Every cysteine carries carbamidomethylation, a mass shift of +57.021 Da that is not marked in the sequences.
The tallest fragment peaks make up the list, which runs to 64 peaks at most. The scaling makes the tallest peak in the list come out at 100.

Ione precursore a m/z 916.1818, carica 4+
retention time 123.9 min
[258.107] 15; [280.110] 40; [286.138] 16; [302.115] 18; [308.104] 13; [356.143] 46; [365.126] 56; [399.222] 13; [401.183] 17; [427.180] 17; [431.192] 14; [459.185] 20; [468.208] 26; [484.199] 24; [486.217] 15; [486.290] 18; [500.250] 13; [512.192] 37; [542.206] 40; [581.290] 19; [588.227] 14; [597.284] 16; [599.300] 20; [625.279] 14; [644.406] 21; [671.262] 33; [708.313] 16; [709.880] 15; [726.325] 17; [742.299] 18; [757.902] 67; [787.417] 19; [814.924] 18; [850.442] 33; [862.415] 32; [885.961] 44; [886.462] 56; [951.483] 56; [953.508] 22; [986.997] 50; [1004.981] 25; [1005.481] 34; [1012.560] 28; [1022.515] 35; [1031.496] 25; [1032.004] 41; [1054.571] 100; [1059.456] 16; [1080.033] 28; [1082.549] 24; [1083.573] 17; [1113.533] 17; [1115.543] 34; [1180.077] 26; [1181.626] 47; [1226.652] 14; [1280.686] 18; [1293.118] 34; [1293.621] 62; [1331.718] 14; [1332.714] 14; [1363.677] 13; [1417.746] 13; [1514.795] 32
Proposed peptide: CFGFITYSTPEEADAAMAANPHVVEGHDVELKR
Estimated probability: 99%
Lower-ranked matches: none found
Modifications: only the fixed ones; Elemental formula: C160H241N43O52S2; Theoretical neutral mass: 3660.6977 Da; Mass error: +0.1 ppm; Explained intensity: 64%; Cleavages seen: 22 of 32; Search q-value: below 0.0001; From protein: RRM domain-containing protein (A0A671Y6Y4); Location: 48-80; Protein's organism: Sparus aurata; Measured neutral mass: 3660.698 Da
Peak identities:
[258.107] 15 = int(ADA); [280.110] 40 = a2; [286.138] 16 = int(STP); [302.115] 18 = unknown; [308.104] 13 = b2; [356.143] 46 = int(PEE); [365.126] 56 = b3; [399.222] 13 = unknown; [401.183] 17 = unknown; [427.180] 17 = int(PEEA); [431.192] 14 = unknown; [459.185] 20 = unknown; [468.208] 26 = unknown; [484.199] 24 = a4; [486.217] 15 = unknown; [486.290] 18 = unknown; [500.250] 13 = unknown; [512.192] 37 = b4; [542.206] 40 = int(PEEAD); [581.290] 19 = unknown; [588.227] 14 = unknown; [597.284] 16 = a5; [599.300] 20 = unknown; [625.279] 14 = b5; [644.406] 21 = y5; [671.262] 33 = unknown; [708.313] 16 = b6-H2O; [709.880] 15 = unknown; [726.325] 17 = b6; [742.299] 18 = unknown; [757.902] 67 = y13 2+; [787.417] 19 = unknown; [814.924] 18 = y14 2+; [850.442] 33 = y15 2+; [862.415] 32 = y24 3+; [885.961] 44 = y16 2+; [886.462] 56 = y16 2+ M+1; [951.483] 56 = y17 2+; [953.508] 22 = y8; [986.997] 50 = y18 2+; [1004.981] 25 = unknown; [1005.481] 34 = unknown; [1012.560] 28 = unknown; [1022.515] 35 = y19 2+; [1031.496] 25 = unknown; [1032.004] 41 = unknown; [1054.571] 100 = unknown; [1059.456] 16 = b9-H2O; [1080.033] 28 = y20 2+; [1082.549] 24 = y9; [1083.573] 17 = unknown; [1113.533] 17 = unknown; [1115.543] 34 = y21 2+; [1180.077] 26 = y22 2+; [1181.626] 47 = y10; [1226.652] 14 = unknown; [1280.686] 18 = y11; [1293.118] 34 = y24 2+; [1293.621] 62 = y24 2+ M+1; [1331.718] 14 = unknown; [1332.714] 14 = unknown; [1363.677] 13 = unknown; [1417.746] 13 = y12; [1514.795] 32 = y13

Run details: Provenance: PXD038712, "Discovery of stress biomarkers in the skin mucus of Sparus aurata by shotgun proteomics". The sample material stems from Sparus aurata. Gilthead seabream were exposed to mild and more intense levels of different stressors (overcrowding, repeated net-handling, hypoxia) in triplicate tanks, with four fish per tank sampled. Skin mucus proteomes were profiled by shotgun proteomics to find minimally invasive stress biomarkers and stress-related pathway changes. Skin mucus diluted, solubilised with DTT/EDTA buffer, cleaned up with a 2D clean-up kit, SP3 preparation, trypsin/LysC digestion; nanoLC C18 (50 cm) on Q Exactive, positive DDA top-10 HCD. Conditions of this sample: material: skin mucus; treatment: hypoxia. Peptides were generated by digestion with trypsin. These spectra were measured on Q Exactive.